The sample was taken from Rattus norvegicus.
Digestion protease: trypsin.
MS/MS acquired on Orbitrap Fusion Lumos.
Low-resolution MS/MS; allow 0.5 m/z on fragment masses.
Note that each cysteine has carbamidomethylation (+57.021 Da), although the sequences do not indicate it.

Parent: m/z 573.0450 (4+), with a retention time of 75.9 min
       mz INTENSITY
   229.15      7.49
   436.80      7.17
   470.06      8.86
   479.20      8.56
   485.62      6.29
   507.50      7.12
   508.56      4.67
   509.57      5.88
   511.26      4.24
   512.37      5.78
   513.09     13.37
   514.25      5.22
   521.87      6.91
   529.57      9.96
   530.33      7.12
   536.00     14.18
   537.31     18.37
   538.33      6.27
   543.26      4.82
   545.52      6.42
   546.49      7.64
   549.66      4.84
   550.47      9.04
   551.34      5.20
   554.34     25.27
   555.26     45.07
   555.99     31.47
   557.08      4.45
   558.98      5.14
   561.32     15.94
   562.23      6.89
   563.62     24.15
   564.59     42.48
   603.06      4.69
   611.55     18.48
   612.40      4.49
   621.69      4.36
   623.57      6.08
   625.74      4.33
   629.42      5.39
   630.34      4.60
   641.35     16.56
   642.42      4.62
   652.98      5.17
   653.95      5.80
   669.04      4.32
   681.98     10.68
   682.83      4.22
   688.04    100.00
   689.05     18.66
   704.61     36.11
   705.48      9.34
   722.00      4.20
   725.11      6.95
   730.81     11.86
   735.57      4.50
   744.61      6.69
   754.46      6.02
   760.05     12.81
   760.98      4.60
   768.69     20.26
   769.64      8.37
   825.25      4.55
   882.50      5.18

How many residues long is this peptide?
19 residues.

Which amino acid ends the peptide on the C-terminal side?
Lysine, K.

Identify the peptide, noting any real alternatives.
VEGPEEIQWFSDKFSLHLK
How sure: 99%
Other contenders: none

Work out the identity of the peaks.
229.15 [b2] | 470.06 [y11^3] | 512.37 [b5] | 550.47 [y13^3] | 611.55 [y10^2] | 641.35 [b6] | 642.42 [b6 M+1] | 688.04 [y17^3] | 704.61 [y11^2] | 730.81 [y18^3] | 754.46 [b7] | 768.69 [y12^2] | 882.50 [b8]

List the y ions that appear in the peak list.
y10, y11, y12, y13, y17 and y18.

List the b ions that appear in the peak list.
b2, b5, b6, b7 and b8.